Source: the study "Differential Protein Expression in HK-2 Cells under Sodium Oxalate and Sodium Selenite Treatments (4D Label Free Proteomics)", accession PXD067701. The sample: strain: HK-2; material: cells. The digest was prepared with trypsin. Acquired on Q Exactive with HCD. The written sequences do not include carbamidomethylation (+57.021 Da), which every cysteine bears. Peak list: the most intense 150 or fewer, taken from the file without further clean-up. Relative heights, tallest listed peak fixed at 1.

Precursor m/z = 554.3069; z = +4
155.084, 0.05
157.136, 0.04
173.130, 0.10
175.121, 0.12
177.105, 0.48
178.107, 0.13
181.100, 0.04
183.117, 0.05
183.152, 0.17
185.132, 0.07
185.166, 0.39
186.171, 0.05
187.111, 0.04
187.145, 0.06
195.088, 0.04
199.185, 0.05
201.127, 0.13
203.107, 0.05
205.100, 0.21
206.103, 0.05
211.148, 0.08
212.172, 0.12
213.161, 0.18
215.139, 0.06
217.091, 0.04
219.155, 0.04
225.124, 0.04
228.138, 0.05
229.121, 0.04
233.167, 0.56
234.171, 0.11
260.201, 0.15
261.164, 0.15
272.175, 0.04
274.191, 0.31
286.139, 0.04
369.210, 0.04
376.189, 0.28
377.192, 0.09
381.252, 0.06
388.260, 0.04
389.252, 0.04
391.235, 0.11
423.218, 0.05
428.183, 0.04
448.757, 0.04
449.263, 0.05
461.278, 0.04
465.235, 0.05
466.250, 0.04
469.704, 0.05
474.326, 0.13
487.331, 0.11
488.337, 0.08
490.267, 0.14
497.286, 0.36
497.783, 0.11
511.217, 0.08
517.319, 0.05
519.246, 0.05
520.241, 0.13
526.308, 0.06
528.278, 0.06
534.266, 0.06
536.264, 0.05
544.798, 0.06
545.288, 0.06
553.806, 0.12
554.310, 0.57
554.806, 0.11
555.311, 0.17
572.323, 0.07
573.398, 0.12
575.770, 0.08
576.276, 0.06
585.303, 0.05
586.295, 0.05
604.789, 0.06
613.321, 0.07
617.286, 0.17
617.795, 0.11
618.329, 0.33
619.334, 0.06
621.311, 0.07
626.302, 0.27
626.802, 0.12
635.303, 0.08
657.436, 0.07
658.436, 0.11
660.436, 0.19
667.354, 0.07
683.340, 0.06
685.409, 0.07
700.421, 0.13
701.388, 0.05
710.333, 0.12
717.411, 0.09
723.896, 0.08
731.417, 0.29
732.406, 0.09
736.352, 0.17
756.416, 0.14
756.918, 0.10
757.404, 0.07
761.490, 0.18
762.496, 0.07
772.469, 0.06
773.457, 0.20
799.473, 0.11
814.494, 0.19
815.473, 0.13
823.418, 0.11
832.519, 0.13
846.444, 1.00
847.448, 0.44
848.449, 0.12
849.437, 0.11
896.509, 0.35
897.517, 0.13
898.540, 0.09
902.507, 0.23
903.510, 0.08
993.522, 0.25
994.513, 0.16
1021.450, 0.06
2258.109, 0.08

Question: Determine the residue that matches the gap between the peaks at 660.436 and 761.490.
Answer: A gap of 101.054 fits threonine (T), residue mass 101.048.

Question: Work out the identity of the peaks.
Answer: a2 185.166, b12-H2O 2+ 626.302, y6 660.436, y8-H2O 814.494, y7 761.490, b2 213.161, y2 260.201, y8 832.519, y4 474.326, y8-NH3 815.473, b7 710.333, y5 573.398, b12-H2O 2+ isotope 626.802, b12 2+ 635.303, b11-H2O 2+ 575.770, y7 isotope 762.496, y3 2+ 187.145, b11-H2O 2+ isotope 576.276, a2 isotope 186.171

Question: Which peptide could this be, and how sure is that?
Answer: IVASSHDHGYTTLATSVTLLK
Reliability: very high

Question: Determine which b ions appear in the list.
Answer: b2, b7 and b12.